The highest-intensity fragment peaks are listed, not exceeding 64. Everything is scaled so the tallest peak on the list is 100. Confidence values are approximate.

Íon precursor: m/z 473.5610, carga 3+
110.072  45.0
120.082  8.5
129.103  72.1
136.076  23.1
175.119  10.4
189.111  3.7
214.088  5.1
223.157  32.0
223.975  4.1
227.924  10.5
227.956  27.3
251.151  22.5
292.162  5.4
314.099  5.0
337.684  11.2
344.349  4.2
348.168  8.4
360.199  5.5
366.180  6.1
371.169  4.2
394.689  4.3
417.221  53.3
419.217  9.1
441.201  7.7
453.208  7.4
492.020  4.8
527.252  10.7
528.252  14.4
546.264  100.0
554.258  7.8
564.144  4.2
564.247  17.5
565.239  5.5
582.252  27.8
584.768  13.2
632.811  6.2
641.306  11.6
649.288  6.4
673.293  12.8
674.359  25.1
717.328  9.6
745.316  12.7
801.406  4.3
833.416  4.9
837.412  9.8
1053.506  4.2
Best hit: HIDSEYKEGGQR 0.99
Modified residues: none
Monoisotopic mass: 1417.6586 Da
Species: Heterocephalus glaber
Peak assignments: y1 175.12, y3 360.20, y4 417.22, y5 546.26, y6 674.36, y6++ 337.68, y7 837.41, y7++ 419.22, y9 1053.51, y9++ 527.25, y10++ 584.77, y11++ 641.31, b2 251.15, b3 366.18, b4 453.21, b5 582.25, b6 745.32, y5-H2O 528.25, b3-H2O 348.17, b5-H2O 564.25, a2 223.16, a5 554.26, immonium H 110.07, immonium Y 136.08

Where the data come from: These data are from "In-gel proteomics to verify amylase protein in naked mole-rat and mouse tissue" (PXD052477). Species listed for the study: Mus musculus and Heterocephalus glaber. Conditions of this sample: extract: in-gel tryptic digest. Protein digestion was performed with trypsin. Mass spectrometer: Orbitrap Exploris 480. Fragmentation method: HCD.